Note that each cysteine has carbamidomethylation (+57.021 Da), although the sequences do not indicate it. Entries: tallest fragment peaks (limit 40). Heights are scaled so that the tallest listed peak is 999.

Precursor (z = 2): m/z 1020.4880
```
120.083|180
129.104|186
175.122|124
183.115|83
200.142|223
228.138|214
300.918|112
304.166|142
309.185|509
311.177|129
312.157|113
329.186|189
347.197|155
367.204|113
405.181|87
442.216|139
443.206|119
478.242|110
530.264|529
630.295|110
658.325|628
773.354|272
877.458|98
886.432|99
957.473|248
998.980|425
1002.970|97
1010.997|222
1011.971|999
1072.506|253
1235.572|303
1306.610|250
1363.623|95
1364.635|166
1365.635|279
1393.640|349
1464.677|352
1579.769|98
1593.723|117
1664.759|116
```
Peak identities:
y1 +R	175.122
y2 +E	304.166
y4 +PE	530.264
y6 +GA	658.325
y7 +D	773.354
y8 +I	886.432
y9 +A	957.473
y10 +D	1072.506
y11 +Y	1235.572
y12 +A	1306.610
y13 +S	1393.640
y14 +A	1464.677
y15 +E	1593.723
y16 +A	1664.759
b6-NH3	630.295
b13-H2O	1364.635
parent-NH3 2+	1011.971
internal GFAE	405.181
imm(F)	120.083
Top hit: [Carbamyl]-KGFAEASAYDAIDGAPEER 75%; something unlisted 25%
Measured neutral mass: 2038.961 Da

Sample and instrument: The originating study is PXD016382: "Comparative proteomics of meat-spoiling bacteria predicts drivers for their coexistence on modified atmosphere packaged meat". The sample: material: bacterial cells; medium: meat simulation medium; time: exponential growth phase. The proteins had been digested by trypsin. Setup: Q Exactive HF-X, HCD.